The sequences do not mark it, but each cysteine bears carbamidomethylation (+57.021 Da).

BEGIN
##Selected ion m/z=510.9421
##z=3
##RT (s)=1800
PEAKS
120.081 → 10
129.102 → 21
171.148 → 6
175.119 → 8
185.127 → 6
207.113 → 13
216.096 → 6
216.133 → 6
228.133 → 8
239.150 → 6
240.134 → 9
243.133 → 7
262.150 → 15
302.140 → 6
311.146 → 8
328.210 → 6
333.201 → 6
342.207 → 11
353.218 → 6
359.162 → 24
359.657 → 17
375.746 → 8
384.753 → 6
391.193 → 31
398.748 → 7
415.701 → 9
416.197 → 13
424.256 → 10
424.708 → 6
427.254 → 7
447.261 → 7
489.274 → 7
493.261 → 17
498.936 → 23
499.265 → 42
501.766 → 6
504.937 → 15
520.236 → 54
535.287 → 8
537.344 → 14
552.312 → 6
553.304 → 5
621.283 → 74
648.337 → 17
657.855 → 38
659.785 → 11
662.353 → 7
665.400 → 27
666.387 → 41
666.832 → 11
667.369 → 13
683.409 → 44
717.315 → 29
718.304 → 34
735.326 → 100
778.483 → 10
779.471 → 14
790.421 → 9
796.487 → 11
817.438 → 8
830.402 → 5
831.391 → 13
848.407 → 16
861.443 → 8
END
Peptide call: QKLALEINTEESR (confidence 0.99)
PTMs: none
Precursor error: -0.3 ppm
Bonds covered: 7 of 12
Observed mass: 1529.804 Da
What each peak is: 175.119 (y(1)), 262.150 (y(2)), 391.193 (y(3)), 520.236 (y(4)), 621.283 (y(5)), 311.146 (y(5)²⁺), 735.326 (y(6)), 848.407 (y(7)), 424.708 (y(7)²⁺), 683.409 (b(6)), 342.207 (b(6)²⁺), 796.487 (b(7)), 398.748 (b(7)²⁺), 302.140 (y(5)-H2O²⁺), 717.315 (y(6)-H2O), 718.304 (y(6)-NH3), 359.162 (y(6)-H2O²⁺), 359.657 (y(6)-NH3²⁺), 830.402 (y(7)-H2O), 831.391 (y(7)-NH3), 415.701 (y(7)-H2O²⁺), 416.197 (y(7)-NH3²⁺), 239.150 (b(2)-H2O), 240.134 (b(2)-NH3), 120.081 (b(2)-H2O²⁺), 353.218 (b(3)-NH3), 424.256 (b(4)-NH3), 537.344 (b(5)-NH3), 665.400 (b(6)-H2O), 666.387 (b(6)-NH3), 333.201 (b(6)-H2O²⁺), 778.483 (b(7)-H2O), 779.471 (b(7)-NH3), 447.261 (b(8)-NH3²⁺), 504.937 (precursor-H2O³⁺), 185.127 (int(LA)), 216.096 (int(NT)), 228.133 (int(IN)), 243.133 (int(LE)), 427.254 (int(LALE))

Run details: These are HCD spectra. Origin: chemical peptide synthesis.